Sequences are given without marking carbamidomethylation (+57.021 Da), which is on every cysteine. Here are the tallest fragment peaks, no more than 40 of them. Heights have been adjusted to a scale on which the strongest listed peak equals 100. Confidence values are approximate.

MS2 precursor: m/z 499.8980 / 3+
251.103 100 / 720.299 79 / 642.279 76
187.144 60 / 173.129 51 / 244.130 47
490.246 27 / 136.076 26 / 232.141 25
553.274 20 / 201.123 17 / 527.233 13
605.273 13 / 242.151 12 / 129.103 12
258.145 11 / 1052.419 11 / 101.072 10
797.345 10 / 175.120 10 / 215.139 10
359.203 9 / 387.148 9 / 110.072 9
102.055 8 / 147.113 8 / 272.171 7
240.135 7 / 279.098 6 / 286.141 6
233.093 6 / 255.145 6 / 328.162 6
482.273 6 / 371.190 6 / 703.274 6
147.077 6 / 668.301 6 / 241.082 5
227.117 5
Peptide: TITEYREEEDGR (highly likely)
PTMs: none
Theoretical neutral mass: 1496.6743 Da
Matched intensity: 30%
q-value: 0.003
Observed mass: 1496.672 Da
Order not shown by the fragments: T1-I2, T3-E4, Y5-D10
Fragment matches: 175.12: y1 | 232.14: y2 | 527.23: y8 2+ | 642.28: y10 2+ | 215.14: b2 | 187.14: a2 | 102.06: imm(E) | 136.08: imm(Y)

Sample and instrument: The sample: organism: Gallus gallus; fraction: high-pH fraction 7. Proteolysis was carried out with trypsin. For these measurements the instrument was Q Exactive and fragmentation was done by HCD.